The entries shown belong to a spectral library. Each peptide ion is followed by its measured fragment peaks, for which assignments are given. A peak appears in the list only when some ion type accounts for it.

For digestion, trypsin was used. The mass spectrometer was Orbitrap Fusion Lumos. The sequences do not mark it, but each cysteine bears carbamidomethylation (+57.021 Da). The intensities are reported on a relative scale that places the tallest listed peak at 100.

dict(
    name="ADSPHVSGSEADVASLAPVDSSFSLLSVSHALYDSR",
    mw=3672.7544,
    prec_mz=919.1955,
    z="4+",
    data=[(169.133, 18, "int(PV-CO)"), (187.071, 6, "b2"), (197.128, 7, "int(PV)"), (262.150, 42, "y2"), (312.154, 18, "int(PVD)"), (399.187, 9, "int(PVDS)"), (484.210, 11, "b10 2+"), (519.725, 6, "b11 2+"), (540.243, 10, "y4"), (579.287, 6, "a6"), (607.283, 15, "b6"), (653.328, 11, "y5"), (662.299, 6, "b14 2+"), (724.362, 15, "y6"), (861.424, 13, "y7"), (942.459, 17, "y17 2+"), (948.447, 42, "y8"), (967.412, 25, "b10"), (1038.448, 11, "b11"), (1047.518, 18, "y9"), (1134.551, 64, "y10"), (1153.475, 89, "b12"), (1247.633, 31, "y11"), (1252.547, 25, "b13"), (1360.717, 10, "y12"), (1447.751, 19, "y13"), (2080.025, 100, "y19"), (2151.065, 28, "y20")]
)
Confidence: 99%

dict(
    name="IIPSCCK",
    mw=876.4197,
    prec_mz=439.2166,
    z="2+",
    data=[(129.102, 4, "y1-H2O"), (130.086, 1, "y1-NH3"), (133.043, 3, "imm C(cam)"), (147.113, 3, "y1"), (157.097, 2, "int(PS-CO)"), (185.092, 2, "int(PS)"), (199.180, 48, "a2"), (227.175, 7, "b2"), (248.069, 1, "int(SC)"), (289.134, 2, "y2-H2O"), (290.116, 1, "y2-NH3"), (307.143, 16, "y2"), (317.128, 1, "y5-H2O 2+"), (321.067, 3, "int(CC)"), (327.111, 8, "int(PSC-H2O)"), (345.122, 5, "int(PSC)"), (408.099, 1, "int(SCC)"), (449.164, 1, "y3-H2O"), (450.148, 2, "y3-NH3"), (467.173, 17, "y3"), (505.153, 5, "int(PSCC)"), (536.195, 2, "y4-H2O"), (554.205, 37, "y4"), (633.245, 4, "y5-H2O"), (651.257, 100, "y5")]
)
Confidence: 99%

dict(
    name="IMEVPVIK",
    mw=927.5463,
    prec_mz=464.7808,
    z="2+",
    data=[(104.053, 6, "imm M"), (129.102, 14, "y1-H2O"), (130.086, 8, "y1-NH3"), (147.113, 16, "y1"), (169.133, 78, "int(VP-CO)"), (197.128, 30, "int(VP)"), (201.123, 2, "int(EV-CO)"), (217.136, 66, "a2"), (229.118, 3, "int(EV)"), (233.095, 3, "int(ME-CO)"), (242.186, 3, "y2-H2O"), (245.131, 11, "b2"), (260.196, 26, "y2"), (261.089, 11, "int(ME)"), (296.196, 3, "int(VPV)"), (308.160, 3, "int(EVP-H2O)"), (310.212, 19, "int(PVI)"), (326.169, 5, "int(EVP)"), (359.265, 2, "y3"), (360.158, 6, "int(MEV)"), (374.174, 5, "b3"), (409.278, 3, "int(VPVI)"), (425.238, 6, "int(EVPV)"), (456.317, 100, "y4"), (457.209, 4, "int(MEVP)"), (555.385, 19, "y5"), (666.417, 10, "y6-H2O"), (684.427, 46, "y6"), (815.467, 48, "y7")]
)
Confidence: 99%

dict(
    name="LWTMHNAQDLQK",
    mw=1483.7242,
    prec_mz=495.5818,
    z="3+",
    data=[(101.071, 8, "imm Q"), (110.071, 24, "imm H"), (129.102, 19, "y1-H2O"), (130.086, 10, "y1-NH3"), (147.113, 21, "y1"), (159.091, 21, "imm W"), (242.149, 4, "int(LQ)"), (252.109, 8, "int(HN)"), (257.160, 9, "y2-H2O"), (258.143, 17, "y2-NH3"), (272.175, 41, "a2"), (275.171, 12, "y2"), (288.133, 3, "int(WT)"), (300.171, 12, "b2"), (352.144, 3, "int(TMH-H2O)"), (370.154, 15, "int(TMH)"), (388.255, 15, "y3"), (429.173, 5, "int(NAQD)"), (484.195, 8, "int(TMHN)"), (503.283, 9, "y4"), (614.312, 4, "y5-NH3"), (631.343, 7, "y5"), (702.377, 20, "y6"), (816.419, 46, "y7"), (936.450, 14, "y8-NH3"), (953.478, 100, "y8"), (1084.517, 30, "y9"), (1097.483, 9, "b9"), (1167.548, 10, "y10-H2O"), (1185.564, 39, "y10"), (1354.623, 16, "y11-NH3"), (1371.644, 28, "y11")]
)
Confidence: 99%